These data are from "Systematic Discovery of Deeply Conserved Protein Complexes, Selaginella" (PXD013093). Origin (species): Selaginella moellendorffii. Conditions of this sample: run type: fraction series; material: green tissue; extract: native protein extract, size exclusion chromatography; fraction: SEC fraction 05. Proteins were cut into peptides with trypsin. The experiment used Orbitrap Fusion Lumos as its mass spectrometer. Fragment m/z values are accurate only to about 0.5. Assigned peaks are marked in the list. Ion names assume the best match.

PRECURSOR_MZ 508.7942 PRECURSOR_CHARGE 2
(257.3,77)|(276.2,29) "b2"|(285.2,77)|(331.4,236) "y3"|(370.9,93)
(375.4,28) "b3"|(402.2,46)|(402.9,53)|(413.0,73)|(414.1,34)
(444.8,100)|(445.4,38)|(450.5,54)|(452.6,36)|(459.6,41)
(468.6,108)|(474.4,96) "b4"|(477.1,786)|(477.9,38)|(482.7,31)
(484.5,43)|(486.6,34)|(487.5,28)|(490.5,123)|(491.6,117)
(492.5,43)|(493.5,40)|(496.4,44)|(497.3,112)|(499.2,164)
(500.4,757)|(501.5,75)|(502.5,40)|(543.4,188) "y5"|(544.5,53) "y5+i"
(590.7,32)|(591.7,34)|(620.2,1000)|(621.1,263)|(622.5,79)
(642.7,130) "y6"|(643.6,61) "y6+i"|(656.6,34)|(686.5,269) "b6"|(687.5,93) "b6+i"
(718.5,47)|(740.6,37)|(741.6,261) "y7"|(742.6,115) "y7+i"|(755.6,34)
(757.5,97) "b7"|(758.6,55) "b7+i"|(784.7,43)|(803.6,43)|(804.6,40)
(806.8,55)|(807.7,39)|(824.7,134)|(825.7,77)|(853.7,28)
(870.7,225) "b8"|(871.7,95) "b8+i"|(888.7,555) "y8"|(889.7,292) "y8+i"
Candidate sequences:
* KM(ox)VVPDALK	very high
Formula: C45H81N11O13S; Mass error: +0.2 ppm